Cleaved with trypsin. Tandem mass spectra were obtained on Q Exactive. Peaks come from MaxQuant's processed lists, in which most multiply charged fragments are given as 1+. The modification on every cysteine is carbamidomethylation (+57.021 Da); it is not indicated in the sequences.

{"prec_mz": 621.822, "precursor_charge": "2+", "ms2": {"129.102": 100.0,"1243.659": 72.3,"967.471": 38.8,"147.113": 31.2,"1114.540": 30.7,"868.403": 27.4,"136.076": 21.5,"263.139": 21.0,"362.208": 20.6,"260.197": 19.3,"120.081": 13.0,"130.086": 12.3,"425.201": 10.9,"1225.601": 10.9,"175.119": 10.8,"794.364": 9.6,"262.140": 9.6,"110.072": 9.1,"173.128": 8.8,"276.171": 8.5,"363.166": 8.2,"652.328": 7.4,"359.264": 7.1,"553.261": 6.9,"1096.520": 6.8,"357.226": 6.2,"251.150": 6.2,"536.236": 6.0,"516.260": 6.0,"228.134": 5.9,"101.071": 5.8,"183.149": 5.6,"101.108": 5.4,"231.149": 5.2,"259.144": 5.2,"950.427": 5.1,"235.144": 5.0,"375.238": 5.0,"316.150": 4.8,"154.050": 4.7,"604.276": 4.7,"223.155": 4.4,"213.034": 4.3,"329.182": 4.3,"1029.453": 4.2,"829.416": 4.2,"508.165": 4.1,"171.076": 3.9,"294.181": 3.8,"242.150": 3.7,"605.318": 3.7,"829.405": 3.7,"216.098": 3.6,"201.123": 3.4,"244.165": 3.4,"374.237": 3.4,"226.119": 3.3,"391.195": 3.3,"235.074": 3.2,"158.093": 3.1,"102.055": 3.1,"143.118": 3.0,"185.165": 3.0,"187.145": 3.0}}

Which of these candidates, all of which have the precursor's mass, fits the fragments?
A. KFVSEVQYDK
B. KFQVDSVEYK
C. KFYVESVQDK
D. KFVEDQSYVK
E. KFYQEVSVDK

Answer: A, KFVSEVQYDK.

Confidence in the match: near certain
Peak annotations: imm. Q 101.071; a1 101.108; imm. E 102.055; imm. F 120.081; y1-H2O 129.102; y1-NH3 130.086; imm. Y 136.076; y1 147.113; b2-NH3 259.144; y2 262.140; b2 276.171; int. VSE 316.150; b3-H2O 357.226; b3 375.238; int. VQY 391.195; y3 425.201; y4-NH3 536.236; y4 553.261; y5 652.328; y7 868.403; y8 967.471; b9 1096.520; y9 1114.540